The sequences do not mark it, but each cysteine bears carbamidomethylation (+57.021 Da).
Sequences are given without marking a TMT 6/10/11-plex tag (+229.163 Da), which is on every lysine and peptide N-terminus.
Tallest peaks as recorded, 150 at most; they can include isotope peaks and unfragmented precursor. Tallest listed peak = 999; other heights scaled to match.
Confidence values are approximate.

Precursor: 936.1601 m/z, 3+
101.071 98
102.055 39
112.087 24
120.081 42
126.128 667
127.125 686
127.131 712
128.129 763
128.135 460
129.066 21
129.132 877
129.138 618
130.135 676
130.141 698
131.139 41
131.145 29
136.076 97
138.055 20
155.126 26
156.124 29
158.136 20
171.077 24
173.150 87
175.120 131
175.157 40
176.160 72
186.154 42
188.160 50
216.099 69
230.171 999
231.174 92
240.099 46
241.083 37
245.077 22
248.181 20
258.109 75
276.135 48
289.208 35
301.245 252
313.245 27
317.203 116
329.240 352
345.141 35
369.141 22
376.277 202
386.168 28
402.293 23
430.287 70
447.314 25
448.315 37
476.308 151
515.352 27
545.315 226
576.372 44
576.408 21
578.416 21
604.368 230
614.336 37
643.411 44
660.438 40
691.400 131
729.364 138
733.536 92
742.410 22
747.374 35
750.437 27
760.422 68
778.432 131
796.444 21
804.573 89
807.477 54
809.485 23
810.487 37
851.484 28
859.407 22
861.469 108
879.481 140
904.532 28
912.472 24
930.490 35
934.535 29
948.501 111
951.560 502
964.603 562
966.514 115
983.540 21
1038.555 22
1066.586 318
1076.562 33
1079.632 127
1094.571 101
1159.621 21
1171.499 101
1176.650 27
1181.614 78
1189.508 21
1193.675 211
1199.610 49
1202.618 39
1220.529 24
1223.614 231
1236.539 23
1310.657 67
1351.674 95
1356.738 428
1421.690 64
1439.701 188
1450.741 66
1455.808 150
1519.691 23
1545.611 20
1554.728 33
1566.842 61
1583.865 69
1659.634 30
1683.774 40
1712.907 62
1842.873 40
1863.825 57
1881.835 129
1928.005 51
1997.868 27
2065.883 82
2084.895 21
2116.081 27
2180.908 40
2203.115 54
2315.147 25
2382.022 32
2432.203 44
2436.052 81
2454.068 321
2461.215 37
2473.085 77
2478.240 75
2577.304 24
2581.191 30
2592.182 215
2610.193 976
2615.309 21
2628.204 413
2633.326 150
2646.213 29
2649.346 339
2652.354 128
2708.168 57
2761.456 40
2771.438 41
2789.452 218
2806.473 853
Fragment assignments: whole tag at 230.171; tag reporter at 129.132; p at 2806.473; tag reporter at 128.129; tag reporter at 127.131; tag reporter at 130.141; tag reporter at 127.125; tag reporter at 130.135; tag reporter at 126.128; tag reporter at 129.138; y4 at 964.603; tag reporter at 128.135; y7 at 1356.738; b1 at 329.240; a1 at 301.245; b9 at 1223.614; b3 at 604.368; y6 at 1193.675; y1 at 376.277; b2 at 476.308; y8 at 1455.808; b6 at 879.481; b5 at 778.432; b4 at 691.400; y5 at 1079.632; b7 at 966.514; b7-18 at 948.501; b6-18 at 861.469; b8 at 1094.571; Imm-Q at 101.071; Imm-Y at 136.076; b10 at 1351.674; y2 at 733.536; whole tag iso1 at 231.174; y3 at 804.573; y17 at 2478.240; y9 at 1583.865; b5-18 at 760.422; b11 at 1450.741; y10 at 1712.907; y9-17 at 1566.842; y15 at 2203.115; y12 at 1928.005; a3 at 576.372; Imm-F at 120.081; tag reporter at 131.139; b14 at 1842.873; Imm-E at 102.055; y17-17 at 2461.215; a2 at 448.315; int(SQE) at 345.141; p-17^3 at 930.490; b8-18 at 1076.562; tag reporter at 131.145; a6 at 851.484; int(QEQ) at 386.168; a5 at 750.437; y6-17 at 1176.650; y14 at 2116.081; y11-17^2 at 912.472
Sequence: VFQSSTSQEQVYNDCAKK (very strong, 99%)
PTMs: only the fixed ones
Mass error: +0.3 ppm
Cleavages seen: 17 of 17
Species: Homo sapiens
Observed mass: 2805.458 Da

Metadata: The sample under study is from Homo sapiens. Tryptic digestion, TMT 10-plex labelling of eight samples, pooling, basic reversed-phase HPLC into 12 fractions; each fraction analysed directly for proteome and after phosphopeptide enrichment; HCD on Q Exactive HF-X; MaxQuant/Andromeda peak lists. Sample conditions: strain: iPSC line with NKX2-1 GFP and SFTPC tdTomato reporters; material: iPSC-derived alveolar epithelial type 2 cells; genotype: doxycycline-inducible KRAS G12D in AAVS1; extract: whole proteome; tmt mix: doxycycline vs vehicle. The enzyme used for digestion was trypsin. Acquisition instrument: Q Exactive HF-X. Charge deconvolution was applied to those fragments whose charge was readable.